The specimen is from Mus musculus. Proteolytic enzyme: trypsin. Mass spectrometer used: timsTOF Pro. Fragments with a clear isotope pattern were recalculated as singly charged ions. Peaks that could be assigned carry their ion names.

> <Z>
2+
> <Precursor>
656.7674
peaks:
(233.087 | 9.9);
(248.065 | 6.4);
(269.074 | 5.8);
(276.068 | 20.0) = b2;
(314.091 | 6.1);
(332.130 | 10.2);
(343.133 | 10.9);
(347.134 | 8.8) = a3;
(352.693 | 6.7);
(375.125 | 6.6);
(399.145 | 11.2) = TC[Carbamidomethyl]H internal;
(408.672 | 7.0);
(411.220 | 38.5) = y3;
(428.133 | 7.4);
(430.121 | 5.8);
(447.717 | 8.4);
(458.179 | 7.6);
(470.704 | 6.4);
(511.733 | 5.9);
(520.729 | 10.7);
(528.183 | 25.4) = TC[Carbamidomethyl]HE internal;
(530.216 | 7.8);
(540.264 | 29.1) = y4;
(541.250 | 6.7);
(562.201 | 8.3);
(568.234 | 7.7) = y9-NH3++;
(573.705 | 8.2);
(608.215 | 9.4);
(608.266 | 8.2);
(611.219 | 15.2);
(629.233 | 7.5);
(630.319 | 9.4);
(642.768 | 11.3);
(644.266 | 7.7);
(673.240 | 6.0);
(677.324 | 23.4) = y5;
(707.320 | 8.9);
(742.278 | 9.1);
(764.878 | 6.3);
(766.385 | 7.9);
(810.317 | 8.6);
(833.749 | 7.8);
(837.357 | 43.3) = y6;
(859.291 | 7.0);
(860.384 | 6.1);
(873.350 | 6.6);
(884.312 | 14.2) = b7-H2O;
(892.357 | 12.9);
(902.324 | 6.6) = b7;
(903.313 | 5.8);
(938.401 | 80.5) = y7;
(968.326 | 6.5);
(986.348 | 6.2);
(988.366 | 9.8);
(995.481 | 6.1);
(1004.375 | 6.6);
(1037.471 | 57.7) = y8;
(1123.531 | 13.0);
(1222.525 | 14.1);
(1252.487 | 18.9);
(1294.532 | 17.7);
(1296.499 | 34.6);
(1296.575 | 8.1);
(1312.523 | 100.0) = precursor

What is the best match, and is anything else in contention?
C[Carbamidomethyl]DVTC[Carbamidomethyl]HETYK, 99%

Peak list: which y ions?
y3, y4, y5, y6, y7 and y8.

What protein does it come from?
Kunitz-type protease inhibitor 4 (Spint4, Q9D263), residues 87 to 96.

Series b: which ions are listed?
b2 and b7.